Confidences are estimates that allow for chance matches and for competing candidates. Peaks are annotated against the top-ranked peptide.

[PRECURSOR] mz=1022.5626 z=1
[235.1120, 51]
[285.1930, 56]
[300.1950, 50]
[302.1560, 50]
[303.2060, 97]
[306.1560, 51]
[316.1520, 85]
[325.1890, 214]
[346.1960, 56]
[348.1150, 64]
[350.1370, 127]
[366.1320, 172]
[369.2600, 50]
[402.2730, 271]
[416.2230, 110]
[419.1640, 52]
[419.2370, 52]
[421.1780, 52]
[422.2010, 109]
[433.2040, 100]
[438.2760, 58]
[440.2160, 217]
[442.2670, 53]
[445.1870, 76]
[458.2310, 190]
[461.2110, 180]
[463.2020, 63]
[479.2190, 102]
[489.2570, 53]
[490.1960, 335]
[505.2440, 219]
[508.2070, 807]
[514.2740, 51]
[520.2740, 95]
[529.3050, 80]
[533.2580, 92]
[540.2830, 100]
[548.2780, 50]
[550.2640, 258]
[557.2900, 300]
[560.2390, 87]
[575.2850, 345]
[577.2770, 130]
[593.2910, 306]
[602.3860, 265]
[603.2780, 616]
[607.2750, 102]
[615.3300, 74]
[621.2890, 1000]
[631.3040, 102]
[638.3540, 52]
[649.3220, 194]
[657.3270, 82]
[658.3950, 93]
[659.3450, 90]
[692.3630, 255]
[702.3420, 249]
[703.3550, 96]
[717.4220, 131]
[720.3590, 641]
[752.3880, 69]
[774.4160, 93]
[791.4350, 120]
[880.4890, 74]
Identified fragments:
303.21	y3
402.27	y4
602.39	y6
717.42	y7
880.49	y8
306.16	b3
421.18	b4
508.21	b5
621.29	b6
720.36	b7
285.19	y3-H2O
490.20	b5-H2O
603.28	b6-H2O
702.34	b7-H2O
593.29	a6
692.36	a7
235.11	AY internal
300.20	SLV internal
316.15	DSL internal
350.14	AYD internal
366.13	YDS internal
479.22	YDSL internal
703.36	b7-H2O iso1
Matches:
* AAYDSLVVGK, 99%
Elemental formula: C46H75N11O15 | Calculated mass: 1021.5444 Da | Mass error: +10.7 ppm | Share of listed intensity explained: 56% | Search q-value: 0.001 | From protein: Cdc42 effector protein 1 (CDC42EP1, Q00587) | Residues: 128-137 | Protein's organism: Homo sapiens | Measured neutral mass: 1021.555 Da | Order taken from the database: V8-K10

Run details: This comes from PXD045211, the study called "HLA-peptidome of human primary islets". The material is from Homo sapiens. Sample details: material: pancreatic islets; clinical group: non-diabetic donor; treatment: none (untreated); extract: HLA class I-bound peptides (W6/32 immunoprecipitation). Enzyme field: none; sample not digested. Instrument used: timsTOF SCP.